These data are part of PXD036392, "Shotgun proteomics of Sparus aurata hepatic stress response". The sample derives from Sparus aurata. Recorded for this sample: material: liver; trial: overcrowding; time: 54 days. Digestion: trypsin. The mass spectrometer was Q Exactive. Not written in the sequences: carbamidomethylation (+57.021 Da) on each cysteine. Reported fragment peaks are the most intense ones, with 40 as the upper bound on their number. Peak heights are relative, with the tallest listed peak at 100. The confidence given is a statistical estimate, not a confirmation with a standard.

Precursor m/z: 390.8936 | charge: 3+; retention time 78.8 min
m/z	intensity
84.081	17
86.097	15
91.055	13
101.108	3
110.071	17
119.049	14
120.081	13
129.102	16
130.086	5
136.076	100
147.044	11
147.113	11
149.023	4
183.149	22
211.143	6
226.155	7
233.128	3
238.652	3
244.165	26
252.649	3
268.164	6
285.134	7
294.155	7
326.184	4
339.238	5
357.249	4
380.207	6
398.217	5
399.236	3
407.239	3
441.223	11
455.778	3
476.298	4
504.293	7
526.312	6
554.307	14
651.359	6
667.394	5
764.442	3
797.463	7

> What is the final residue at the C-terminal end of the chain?
Lysine, written K.

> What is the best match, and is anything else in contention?
YPLGVHFLPK
Probability: 99%

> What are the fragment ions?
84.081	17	immonium K-NH3
86.097	15	immonium L/I
91.055	13	?
101.108	3	immonium K
110.071	17	immonium H
119.049	14	?
120.081	13	immonium F
129.102	16	y(1)-H2O
130.086	5	y(1)-NH3
136.076	100	immonium Y
147.044	11	?
147.113	11	y(1)
149.023	4	?
183.149	22	int. PL-CO
211.143	6	int. PL
226.155	7	y(2)-H2O
233.128	3	a(2)
238.652	3	?
244.165	26	y(2)
252.649	3	?
268.164	6	int. PLG
285.134	7	int. HF
294.155	7	int. GVH
326.184	4	?
339.238	5	y(3)-H2O
357.249	4	y(3)
380.207	6	?
398.217	5	int. HFL
399.236	3	y(7)++
407.239	3	int. LGVH
441.223	11	int. GVHF
455.778	3	y(8)++
476.298	4	?
504.293	7	int. PLGVH
526.312	6	?
554.307	14	?
651.359	6	int. PLGVHF
667.394	5	?
764.442	3	?
797.463	7	y(7)

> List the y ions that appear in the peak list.
y1, y2, y3, y7 and y8.